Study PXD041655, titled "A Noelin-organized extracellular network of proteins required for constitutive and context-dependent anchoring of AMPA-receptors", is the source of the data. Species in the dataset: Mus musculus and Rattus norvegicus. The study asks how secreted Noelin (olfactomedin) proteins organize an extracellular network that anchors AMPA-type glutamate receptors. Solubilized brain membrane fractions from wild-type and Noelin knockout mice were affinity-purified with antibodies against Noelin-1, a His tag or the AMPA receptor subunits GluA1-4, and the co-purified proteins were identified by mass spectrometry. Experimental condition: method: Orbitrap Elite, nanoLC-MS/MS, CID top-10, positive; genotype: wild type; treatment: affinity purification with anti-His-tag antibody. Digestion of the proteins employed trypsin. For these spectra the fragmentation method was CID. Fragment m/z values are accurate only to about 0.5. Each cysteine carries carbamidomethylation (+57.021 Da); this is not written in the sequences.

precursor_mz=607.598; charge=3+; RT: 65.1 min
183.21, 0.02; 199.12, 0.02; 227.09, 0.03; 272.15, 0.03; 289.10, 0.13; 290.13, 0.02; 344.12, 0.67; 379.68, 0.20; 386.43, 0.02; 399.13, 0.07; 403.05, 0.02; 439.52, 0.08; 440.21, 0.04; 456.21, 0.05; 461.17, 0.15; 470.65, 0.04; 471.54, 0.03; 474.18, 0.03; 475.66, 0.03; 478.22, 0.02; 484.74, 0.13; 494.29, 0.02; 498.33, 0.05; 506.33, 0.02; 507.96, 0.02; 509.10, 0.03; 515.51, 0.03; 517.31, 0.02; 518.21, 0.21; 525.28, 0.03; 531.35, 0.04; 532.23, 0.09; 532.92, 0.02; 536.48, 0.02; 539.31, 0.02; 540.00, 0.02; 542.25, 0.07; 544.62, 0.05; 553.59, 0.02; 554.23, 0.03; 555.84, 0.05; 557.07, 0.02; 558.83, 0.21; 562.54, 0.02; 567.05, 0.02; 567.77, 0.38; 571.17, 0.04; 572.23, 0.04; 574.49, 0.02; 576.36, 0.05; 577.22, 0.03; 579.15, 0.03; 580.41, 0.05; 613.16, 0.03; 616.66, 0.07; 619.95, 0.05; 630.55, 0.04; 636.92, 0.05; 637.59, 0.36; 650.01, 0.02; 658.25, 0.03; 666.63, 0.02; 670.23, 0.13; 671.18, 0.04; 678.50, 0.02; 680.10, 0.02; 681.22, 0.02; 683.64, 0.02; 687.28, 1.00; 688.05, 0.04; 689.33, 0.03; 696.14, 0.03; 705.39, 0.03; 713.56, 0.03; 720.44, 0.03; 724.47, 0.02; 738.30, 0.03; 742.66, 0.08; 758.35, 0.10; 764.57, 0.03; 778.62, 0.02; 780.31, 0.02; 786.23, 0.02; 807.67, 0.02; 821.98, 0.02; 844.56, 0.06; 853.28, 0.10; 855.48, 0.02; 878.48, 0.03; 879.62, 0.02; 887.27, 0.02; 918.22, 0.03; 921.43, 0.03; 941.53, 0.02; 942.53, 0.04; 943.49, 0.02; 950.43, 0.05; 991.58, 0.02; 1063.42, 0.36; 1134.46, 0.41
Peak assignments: 289.10 is y2 +NR | 461.17 is y4 +GD | 687.28 is y6 +PE | 344.12 is y6++ | 758.35 is y7 +A | 379.68 is y7++ | 484.74 is y9++ +PL | 542.25 is y10++ +D | 658.25 is y12++ +MT | 738.30 is b6 | 853.28 is b7 +D | 1063.42 is b9 +PL | 532.23 is b9++ | 1134.46 is b10 +A | 567.77 is b10++ | 572.23 is y5-H2O | 670.23 is y6-NH3 | 558.83 is b10-H2O++ | 742.66 is y13-H2O++ or y13-NH3++ | 671.18 is y6-NH3 M+1
Likeliest peptide: [+27.9949]-FGSWMTDPLAPEGDNR
Confidence in the match: fairly high
Modified residues: formylation on the N-terminus
Molecular formula: C79H113N21O27S
Theoretical neutral mass: 1819.7835 Da
Backbone bonds with an ion: 7 of 15
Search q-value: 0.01